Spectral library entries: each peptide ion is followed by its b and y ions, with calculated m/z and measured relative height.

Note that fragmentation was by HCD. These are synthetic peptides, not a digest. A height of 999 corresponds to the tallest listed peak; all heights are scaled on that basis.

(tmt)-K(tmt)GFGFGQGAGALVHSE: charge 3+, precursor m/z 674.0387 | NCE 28
148.060 10 y1
235.092 80 y2
294.218 20 b1++
372.151 829 y3
396.263 30 b3++
424.773 30 b4++
471.220 110 y4
498.308 60 b5++
526.818 30 b6++
584.304 40 y5
590.848 120 b7++
619.358 130 b8++
654.877 150 b9++
683.388 260 b10++
712.362 20 y7
718.906 809 b11++
775.448 999 b12++
824.982 869 b13++
840.421 20 y9
893.512 10 b14++
1025.501 10 y11

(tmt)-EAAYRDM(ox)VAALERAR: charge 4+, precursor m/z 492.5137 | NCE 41
175.119 619 y1
201.632 470 y3++
246.156 280 y2
266.154 80 y4++
322.696 80 y5++
358.214 170 y6++
359.213 380 b1
383.201 10 y10+++
393.733 460 y7++
402.257 180 y3
410.729 170 b5++
430.250 699 b2
443.267 410 y8++
468.243 859 b6++
501.287 999 b3
516.785 30 y9++
531.300 100 y4
541.761 230 b7++
574.298 30 y10++
591.295 90 b8++
626.813 100 b9++
644.384 50 y5
662.332 70 b10++
664.350 210 b4
715.421 60 y6
786.458 60 y7
885.526 10 y8

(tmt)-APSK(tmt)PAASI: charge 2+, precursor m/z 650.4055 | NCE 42
132.102 20 y1
219.134 50 y2
290.171 20 y3
301.207 999 b1
398.260 40 b2
421.779 300 b4++
458.261 160 y5
470.305 30 b5++
485.292 100 b3
500.305 20 y8++
505.824 320 b6++
541.342 220 b7++
584.858 90 b8++
815.519 70 y6
902.551 40 y7
999.604 300 y8

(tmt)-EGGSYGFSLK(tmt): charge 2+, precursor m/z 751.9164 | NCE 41
359.213 629 b1
376.276 999 y1
416.234 220 b2
473.256 300 b3
489.360 330 y2
560.288 539 b4
576.392 500 y3
723.351 320 b5
723.460 140 y4
780.482 230 y5
927.441 430 b7
943.545 180 y6
1014.473 390 b8
1030.577 60 y7
1087.599 40 y8
1127.557 130 b9
1144.620 290 y9

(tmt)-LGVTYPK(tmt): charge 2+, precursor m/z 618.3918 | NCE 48
343.254 360 b1
376.276 320 y1
400.276 699 b2
473.328 999 y2
499.344 430 b3
600.392 280 b4
636.392 70 y3
737.440 40 y4
763.455 30 b5
893.529 10 y6

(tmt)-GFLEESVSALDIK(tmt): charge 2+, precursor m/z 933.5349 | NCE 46
287.192 889 b1
376.276 539 y1
434.260 999 b2
489.360 529 y2
547.344 450 b3
604.387 90 y3
676.387 500 b4
717.471 30 y4
788.508 20 y5
805.429 360 b5
892.461 240 b6
991.530 50 b7
1078.562 60 b8
1149.599 10 b9
1377.710 10 b11

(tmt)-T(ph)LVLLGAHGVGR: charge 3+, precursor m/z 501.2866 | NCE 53
175.119 529 y1
232.140 200 y2
263.148 330 y5++
298.667 20 y6++
327.178 20 y7++
388.230 999 y4
411.184 470 b1
524.268 100 b2
525.289 110 y5
596.326 60 y6
623.337 180 b3
653.348 120 y7
736.421 40 b4
766.432 50 y8
879.516 20 y9

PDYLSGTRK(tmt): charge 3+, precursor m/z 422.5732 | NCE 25
213.087 130 b2
345.727 20 y4++
376.150 40 b3
376.276 40 y1
389.243 140 y5++
445.785 170 y6++
527.316 629 y7++
584.830 999 y8++

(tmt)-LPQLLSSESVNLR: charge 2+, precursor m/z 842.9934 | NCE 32
175.119 90 y1
288.203 20 y2
343.254 999 b1
402.246 20 y3
440.307 20 b2
501.314 10 y4
568.366 70 b3
588.346 110 y5
671.870 140 y12++
681.450 90 b4
717.389 20 y6
794.534 90 b5
804.421 50 y7
881.566 40 b6
891.453 170 y8
968.598 10 b7
1004.537 140 y9
1097.640 50 b8
1117.621 100 y10
1184.672 20 b9
1245.680 30 y11
1283.741 20 b10
1342.733 969 y12
1397.784 30 b11
1510.868 20 b12

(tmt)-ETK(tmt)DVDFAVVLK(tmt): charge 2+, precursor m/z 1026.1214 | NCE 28
359.213 140 b1
376.276 919 y1
460.260 50 b2
489.360 689 y2
573.824 210 b6++
588.428 529 y3
647.358 110 b7++
682.877 400 b8++
687.497 200 y4
732.411 549 b9++
758.534 140 y5
781.945 410 b10++
796.495 80 y10++
817.518 130 b3
838.487 120 b11++
847.019 430 y11++
905.602 739 y6
932.545 689 b4
1020.629 200 y7
1031.614 170 b5
1119.698 360 y8
1146.641 999 b6
1234.724 150 y9
1293.709 230 b7
1364.746 400 b8
1463.815 509 b9
1562.883 420 b10
1591.982 40 y10
1675.967 290 b11
1693.030 80 y11

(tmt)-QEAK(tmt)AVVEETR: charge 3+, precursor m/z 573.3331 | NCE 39
175.119 310 y1
276.167 999 y2
358.229 100 b1
405.209 100 y3
458.287 100 b4++
487.271 80 b2
493.805 180 b5++
534.252 20 y4
543.340 300 b6++
558.308 30 b3
580.845 20 y8++
592.874 160 b7++
616.364 80 y9++
633.320 30 y5
657.395 220 b8++
680.885 60 y10++
721.916 250 b9++
732.389 20 y6
772.440 70 b10++
803.426 30 y7

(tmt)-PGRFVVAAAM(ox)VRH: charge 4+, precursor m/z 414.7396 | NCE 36
156.077 579 y1
206.127 30 y3++
270.676 120 b3++
279.644 30 y4++
312.178 140 y2
315.163 40 y5++
344.211 120 b4++
350.682 10 y6++
384.244 20 b2
393.745 420 b5++
411.246 270 y3
443.279 599 b6++
478.798 999 b7++
514.316 679 b8++
549.835 250 b9++
558.282 90 y4
623.352 20 b10++
629.319 50 y5
700.356 20 y6
771.393 10 y7
786.482 30 b5
885.551 30 b6
956.588 30 b7
1027.625 20 b8